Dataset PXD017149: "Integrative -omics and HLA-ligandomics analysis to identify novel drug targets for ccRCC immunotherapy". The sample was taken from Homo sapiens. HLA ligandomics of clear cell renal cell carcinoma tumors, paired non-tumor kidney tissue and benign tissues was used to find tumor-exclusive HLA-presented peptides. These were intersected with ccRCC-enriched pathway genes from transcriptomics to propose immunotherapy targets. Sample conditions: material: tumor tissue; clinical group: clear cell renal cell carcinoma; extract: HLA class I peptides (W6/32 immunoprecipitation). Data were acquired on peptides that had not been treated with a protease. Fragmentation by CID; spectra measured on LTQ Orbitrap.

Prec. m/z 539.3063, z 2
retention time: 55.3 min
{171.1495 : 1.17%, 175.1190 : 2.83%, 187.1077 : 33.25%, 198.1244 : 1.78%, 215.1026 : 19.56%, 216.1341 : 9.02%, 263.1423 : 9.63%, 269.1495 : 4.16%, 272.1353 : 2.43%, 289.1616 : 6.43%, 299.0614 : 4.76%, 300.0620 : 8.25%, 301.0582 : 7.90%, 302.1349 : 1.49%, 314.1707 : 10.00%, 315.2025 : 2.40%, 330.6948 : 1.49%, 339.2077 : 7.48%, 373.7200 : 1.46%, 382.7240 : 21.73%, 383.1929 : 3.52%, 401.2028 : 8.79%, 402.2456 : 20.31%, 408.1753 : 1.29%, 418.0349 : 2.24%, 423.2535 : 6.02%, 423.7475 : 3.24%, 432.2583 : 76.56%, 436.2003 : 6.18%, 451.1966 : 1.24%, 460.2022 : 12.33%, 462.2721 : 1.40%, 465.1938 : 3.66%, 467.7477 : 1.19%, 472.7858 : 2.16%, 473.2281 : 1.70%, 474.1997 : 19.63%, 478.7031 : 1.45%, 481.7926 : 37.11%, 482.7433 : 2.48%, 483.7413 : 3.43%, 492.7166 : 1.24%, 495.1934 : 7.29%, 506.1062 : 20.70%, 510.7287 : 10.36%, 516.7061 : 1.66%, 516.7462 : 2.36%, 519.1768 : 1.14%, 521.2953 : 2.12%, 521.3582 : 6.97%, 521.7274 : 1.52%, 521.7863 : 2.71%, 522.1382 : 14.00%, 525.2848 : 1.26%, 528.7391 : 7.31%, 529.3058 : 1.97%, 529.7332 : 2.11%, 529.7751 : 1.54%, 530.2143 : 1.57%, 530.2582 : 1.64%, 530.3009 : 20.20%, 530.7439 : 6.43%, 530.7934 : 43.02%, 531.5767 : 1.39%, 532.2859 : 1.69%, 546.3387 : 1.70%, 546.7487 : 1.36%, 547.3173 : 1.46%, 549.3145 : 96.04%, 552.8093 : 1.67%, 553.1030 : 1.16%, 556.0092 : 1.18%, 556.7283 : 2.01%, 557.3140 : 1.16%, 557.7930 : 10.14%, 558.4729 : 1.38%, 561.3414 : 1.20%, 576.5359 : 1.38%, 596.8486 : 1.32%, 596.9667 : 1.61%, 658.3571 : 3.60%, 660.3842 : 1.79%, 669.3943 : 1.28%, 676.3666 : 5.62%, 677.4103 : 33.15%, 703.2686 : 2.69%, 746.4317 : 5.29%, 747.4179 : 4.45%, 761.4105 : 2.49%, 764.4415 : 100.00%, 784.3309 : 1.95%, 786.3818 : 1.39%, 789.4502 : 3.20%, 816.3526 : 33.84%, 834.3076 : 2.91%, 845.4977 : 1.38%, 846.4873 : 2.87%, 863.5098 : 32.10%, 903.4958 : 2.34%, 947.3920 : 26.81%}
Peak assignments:
175.12 → y1
289.16 → y2
402.25 → y3
549.31 → y4
677.41 → y5
339.21 → y5^2
764.44 → y6
382.72 → y6^2
863.51 → y7
432.26 → y7^2
481.79 → y8^2
215.10 → b2
314.17 → b3
401.20 → b4
676.37 → b6
789.45 → b7
903.50 → b8
272.14 → y2-NH3
532.29 → y4-NH3
660.38 → y5-NH3
330.69 → y5-NH3^2
746.43 → y6-H2O
747.42 → y6-NH3
373.72 → y6-H2O^2
845.50 → y7-H2O
846.49 → y7-NH3
423.25 → y7-H2O^2
423.75 → y7-NH3^2
472.79 → y8-H2O^2
383.19 → b4-H2O
658.36 → b6-H2O
187.11 → a2
530.30 → p-H2O^2
530.79 → p-NH3^2
198.12 → int SK-H2O
216.13 → int SK
315.20 → int VSK
462.27 → int VSKF
Proposed sequence: DVVSKFLNR
How sure: 0.99
Alternatives: none
Bond coverage: 8 of 8 | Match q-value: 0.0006 | Observed mass: 1076.598 Da | Order not shown by the fragments: none